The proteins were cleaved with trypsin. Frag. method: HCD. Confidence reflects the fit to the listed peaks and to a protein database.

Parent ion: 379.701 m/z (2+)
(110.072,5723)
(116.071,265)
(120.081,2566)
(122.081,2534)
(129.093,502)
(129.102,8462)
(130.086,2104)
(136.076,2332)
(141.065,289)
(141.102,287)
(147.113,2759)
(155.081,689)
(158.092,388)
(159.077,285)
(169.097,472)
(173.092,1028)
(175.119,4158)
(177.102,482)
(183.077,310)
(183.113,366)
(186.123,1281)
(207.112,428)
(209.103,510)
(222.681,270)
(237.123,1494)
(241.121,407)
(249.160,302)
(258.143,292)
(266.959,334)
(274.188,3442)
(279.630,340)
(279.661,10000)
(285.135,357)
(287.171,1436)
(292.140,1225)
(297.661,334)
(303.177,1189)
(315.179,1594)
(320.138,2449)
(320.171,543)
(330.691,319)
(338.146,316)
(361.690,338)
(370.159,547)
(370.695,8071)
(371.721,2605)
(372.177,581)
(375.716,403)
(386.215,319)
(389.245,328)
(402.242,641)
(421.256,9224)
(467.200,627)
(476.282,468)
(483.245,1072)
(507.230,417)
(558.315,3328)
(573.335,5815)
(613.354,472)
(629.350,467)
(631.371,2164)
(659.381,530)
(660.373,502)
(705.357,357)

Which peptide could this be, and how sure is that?
EAHFVR [confident]

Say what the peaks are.
175.119 -> y1, 274.188 -> y2, 421.256 -> y3, 558.315 -> y4, 279.661 -> y4^2+, 629.350 -> y5, 315.179 -> y5^2+, 338.146 -> b3, 158.092 -> y1-17, 183.077 -> b2-18, 320.138 -> b3-18, 467.200 -> b4-18, 173.092 -> a2, 370.695 -> precursor-18^2+, 209.103 -> internal-AH, 285.135 -> internal-HF, 110.072 -> immonium H, 120.081 -> immonium F

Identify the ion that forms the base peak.
The annotation at m/z 279.661 is y4^2+, which stands for the last 4 residues (HFVR), charge 2+.

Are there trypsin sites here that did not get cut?
None.

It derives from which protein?
Large ribosomal subunit protein eL21 (RPL21, P46778), residues 137 to 142.